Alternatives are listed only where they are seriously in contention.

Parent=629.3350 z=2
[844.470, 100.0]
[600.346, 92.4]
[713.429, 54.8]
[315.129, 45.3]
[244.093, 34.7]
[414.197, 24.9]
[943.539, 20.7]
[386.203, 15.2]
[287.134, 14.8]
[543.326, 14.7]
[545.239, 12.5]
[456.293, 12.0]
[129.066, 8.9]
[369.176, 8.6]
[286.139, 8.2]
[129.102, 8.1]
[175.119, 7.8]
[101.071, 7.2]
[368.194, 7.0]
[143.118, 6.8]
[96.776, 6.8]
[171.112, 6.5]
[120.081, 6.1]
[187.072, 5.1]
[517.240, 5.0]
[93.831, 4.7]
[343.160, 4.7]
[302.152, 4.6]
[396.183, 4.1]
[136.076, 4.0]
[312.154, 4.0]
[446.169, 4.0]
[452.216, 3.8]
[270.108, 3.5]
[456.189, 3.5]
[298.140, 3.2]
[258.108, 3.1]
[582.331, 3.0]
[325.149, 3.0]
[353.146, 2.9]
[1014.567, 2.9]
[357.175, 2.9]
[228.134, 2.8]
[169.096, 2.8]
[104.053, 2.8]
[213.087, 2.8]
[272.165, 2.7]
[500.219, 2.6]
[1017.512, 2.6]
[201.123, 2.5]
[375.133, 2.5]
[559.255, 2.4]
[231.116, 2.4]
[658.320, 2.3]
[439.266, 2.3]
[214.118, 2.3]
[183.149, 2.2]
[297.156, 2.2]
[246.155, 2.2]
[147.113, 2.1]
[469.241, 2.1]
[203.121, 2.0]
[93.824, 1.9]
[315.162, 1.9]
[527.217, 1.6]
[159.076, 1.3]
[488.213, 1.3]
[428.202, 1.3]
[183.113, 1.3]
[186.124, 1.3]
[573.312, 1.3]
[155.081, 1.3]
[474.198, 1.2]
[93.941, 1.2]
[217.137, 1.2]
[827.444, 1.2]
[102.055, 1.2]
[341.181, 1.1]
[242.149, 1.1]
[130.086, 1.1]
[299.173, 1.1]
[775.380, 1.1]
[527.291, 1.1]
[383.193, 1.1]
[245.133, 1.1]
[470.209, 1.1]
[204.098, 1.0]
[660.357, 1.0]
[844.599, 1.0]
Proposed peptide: GADAVMIGSPIAR
Certainty: almost certain, 99%
Mods: none
Error: +0.6 ppm
Share of listed intensity explained: 79%
Bond coverage: 10 of 12
Peptide ends: one end was not made by the enzyme
Order not shown by the fragments: G1-A2, P10-I11
Annotated peaks: 175.119 -> y1, 246.155 -> y2, 456.293 -> y4, 543.326 -> y5, 600.346 -> y6, 713.429 -> y7, 844.470 -> y8, 943.539 -> y9, 1014.567 -> y10, 129.066 -> b2, 244.093 -> b3, 315.129 -> b4, 414.197 -> b5, 545.239 -> b6, 658.320 -> b7, 439.266 -> y4-NH3, 582.331 -> y6-H2O, 827.444 -> y8-NH3, 396.183 -> b5-H2O, 101.071 -> a2, 287.134 -> a4, 386.203 -> a5, 517.240 -> a6, 143.118 -> internal AV-CO, 159.076 -> internal AD-CO, 171.112 -> internal AV, 187.072 -> internal AD, 203.121 -> internal VM-CO, 217.137 -> internal MI-CO, 231.116 -> internal VM, 245.133 -> internal MI, 258.108 -> internal ADA, 286.139 -> internal DAV, 302.152 -> internal AVM, 357.175 -> internal ADAV, 104.053 -> immonium M

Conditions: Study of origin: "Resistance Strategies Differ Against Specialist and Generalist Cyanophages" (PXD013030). Sample conditions: organism: Synechococcus; treatment: cyanophage infection. Proteolytic enzyme: trypsin. The measurements used Q Exactive as the mass spectrometer and HCD for fragmentation.